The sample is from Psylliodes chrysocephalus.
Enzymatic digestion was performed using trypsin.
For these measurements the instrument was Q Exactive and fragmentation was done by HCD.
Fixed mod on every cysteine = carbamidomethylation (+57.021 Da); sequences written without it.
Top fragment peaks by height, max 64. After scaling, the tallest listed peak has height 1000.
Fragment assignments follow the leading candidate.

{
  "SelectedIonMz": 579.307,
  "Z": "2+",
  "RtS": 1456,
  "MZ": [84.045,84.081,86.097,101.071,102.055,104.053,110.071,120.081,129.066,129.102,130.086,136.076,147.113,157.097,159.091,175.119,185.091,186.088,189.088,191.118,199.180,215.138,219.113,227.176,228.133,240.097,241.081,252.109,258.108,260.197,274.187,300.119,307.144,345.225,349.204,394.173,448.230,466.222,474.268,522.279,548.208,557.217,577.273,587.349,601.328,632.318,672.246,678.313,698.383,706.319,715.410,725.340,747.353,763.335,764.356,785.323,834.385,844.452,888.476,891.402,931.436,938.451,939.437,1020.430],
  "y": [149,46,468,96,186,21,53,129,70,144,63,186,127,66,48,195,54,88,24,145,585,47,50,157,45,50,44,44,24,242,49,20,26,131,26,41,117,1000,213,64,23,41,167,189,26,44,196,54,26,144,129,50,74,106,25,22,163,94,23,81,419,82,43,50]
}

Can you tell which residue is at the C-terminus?
Lysine, K.

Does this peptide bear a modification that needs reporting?
No, none to report.

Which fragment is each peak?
[(147.113, "y1"), (260.197, "y2"), (747.353, "y6"), (834.385, "y7"), (931.436, "y8"), (466.222, "y8^2+"), (227.176, "b2"), (129.102, "y1-H2O"), (130.086, "y1-NH3"), (199.180, "a2"), (157.097, "int. PS-CO"), (185.091, "int. PS"), (240.097, "int. QE-H2O"), (258.108, "int. QE"), (300.119, "int. PSD"), (557.217, "int. PSDQE"), (672.246, "int. PSDQED"), (84.045, "immonium E-H2O"), (84.081, "immonium K-NH3"), (86.097, "immonium L/I"), (101.071, "immonium Q"), (102.055, "immonium E")]

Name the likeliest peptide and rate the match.
LIPSDQEDLK
Confidence: confident, 99%

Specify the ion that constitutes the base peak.
That peak, m/z 466.222, is y8^2+: the last 8 residues (PSDQEDLK), charge 2+.

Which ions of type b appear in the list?
b2.